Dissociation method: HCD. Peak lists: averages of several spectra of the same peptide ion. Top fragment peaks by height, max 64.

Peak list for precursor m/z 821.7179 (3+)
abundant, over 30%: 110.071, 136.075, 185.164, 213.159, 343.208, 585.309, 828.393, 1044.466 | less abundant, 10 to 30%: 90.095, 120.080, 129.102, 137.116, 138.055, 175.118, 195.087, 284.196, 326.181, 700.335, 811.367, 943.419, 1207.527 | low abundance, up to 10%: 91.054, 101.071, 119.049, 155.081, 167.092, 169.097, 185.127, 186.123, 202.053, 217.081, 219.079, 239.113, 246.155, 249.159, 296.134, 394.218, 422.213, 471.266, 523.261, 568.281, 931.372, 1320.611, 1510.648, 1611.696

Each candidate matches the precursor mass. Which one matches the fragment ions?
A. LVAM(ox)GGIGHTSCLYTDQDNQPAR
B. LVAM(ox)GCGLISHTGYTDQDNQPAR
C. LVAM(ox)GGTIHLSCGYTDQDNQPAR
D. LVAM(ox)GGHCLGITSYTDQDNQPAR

A; LVAM(ox)GGIGHTSCLYTDQDNQPAR.

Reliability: 99%
Peak identities:
mz,ion
101.071,imm Q
110.071,imm H
136.075,imm Y
167.092,internal GH-CO
169.097,internal PA
175.118,y1
185.164,a2
195.087,internal GH
213.159,b2
217.081,internal TD
219.079,internal AM(ox)
239.113,internal HT
246.155,y2
284.196,b3
296.134,internal GHT
326.181,y3-NH3
343.208,y3
471.266,y4
568.281,y5-NH3
585.309,y5
700.335,y6
811.367,y7-NH3
828.393,y7
943.419,y8
1044.466,y9
1207.527,y10
1320.611,y11
1510.648,y13
1611.696,y14